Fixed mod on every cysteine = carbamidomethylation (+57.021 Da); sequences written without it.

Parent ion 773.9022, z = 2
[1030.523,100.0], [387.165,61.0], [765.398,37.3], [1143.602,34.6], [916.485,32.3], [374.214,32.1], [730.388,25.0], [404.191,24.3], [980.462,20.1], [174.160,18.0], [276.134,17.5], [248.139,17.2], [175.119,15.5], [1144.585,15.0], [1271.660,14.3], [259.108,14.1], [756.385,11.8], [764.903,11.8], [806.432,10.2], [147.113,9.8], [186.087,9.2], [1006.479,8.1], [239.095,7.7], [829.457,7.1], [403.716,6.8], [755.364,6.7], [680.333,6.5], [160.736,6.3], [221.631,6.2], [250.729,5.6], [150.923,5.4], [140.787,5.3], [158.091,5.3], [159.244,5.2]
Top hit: QFQINSVNEIAQR
Chance of being right: 99%
Modifications: none
Precursor error: -0.1 ppm
Share of listed intensity explained: 73%
Backbone bonds with an ion: 8 of 12
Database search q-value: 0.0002
Annotation:
  1030.523 y9
  387.165 b3-NH3
  765.398 precursor-NH3^2+
  1143.602 y10
  916.485 y8
  374.214 y3
  730.388 y6
  404.191 b3
  276.134 b2
  248.139 a2
  175.119 y1
  1271.660 y11
  259.108 b2-NH3
  764.903 precursor-H2O^2+
  829.457 y7
  158.091 y1-NH3

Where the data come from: The specimen is from Caenorhabditis elegans. Sample conditions: material: whole worm lysate, RNA bait pulldown; time: gravid adult; medium: NGM plates with E. coli HB101. Proteolysis: trypsin. Acquired on Q Exactive. Multiply charged fragments may be listed at their singly charged m/z, since the data were charge-deconvoluted.